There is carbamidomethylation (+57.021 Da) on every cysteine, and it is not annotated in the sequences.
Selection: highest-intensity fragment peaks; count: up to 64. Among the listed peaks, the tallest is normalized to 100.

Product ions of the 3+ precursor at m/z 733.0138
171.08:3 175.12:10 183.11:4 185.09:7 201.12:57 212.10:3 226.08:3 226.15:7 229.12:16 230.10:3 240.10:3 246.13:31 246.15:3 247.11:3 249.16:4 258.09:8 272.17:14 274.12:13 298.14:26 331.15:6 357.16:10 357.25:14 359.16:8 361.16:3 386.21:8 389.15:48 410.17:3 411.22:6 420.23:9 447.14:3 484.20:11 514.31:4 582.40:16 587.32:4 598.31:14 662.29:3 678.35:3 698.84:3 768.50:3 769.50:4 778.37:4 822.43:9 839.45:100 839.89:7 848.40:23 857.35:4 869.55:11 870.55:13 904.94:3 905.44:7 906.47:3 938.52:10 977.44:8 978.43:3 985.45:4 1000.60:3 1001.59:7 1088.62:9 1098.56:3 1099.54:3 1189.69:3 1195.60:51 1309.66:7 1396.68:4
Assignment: DICIGNQSNPCVPNNKNPR
Certainty: 99%
Modifications: only the fixed ones
Calculated monoisotopic mass: 2196.0164 Da
Mass error: +1.4 ppm
Intensity explained: 66%
Cleavages seen: 11 of 18
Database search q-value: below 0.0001
Protein match: Glutamate receptor ionotropic, NMDA 2B (Grin2b, Q01097)
Position in protein: 1443-1461
Organism: Mus musculus
Marked peaks:
  175.12 y1 +R
  272.17 y2 +P
  386.21 y3 +N
  514.31 y4 +K
  839.45 y7 +PNN
  420.23 y7++
  938.52 y8 +V
  1195.60 y10 +PC
  598.31 y10++
  1396.68 y12 +SN
  698.84 y12++
  848.40 y15++ +GNQ
  904.94 y16++ +I
  229.12 b2 +DI
  389.15 b3 +C
  822.43 y7-NH3
  839.89 y15-NH3++
  201.12 a2
  361.16 a3
  212.10 int(NP)
  230.10 int(PC-CO)
  246.13 int(IC-CO)
  258.09 int(PC)
  274.12 int(IC)
  357.16 int(PCV)

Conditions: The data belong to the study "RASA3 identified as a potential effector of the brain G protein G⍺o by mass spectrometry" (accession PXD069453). Source species: Mus musculus. Conditions of this sample: material: whole brain lysate immunoprecipitate; treatment: anti-Gαo IP, GTPγS; dose: 100 µM nucleotide; extract: gel plug in-gel tryptic digest. Cleavage enzyme: trypsin. Spectra were acquired on Q Exactive Plus.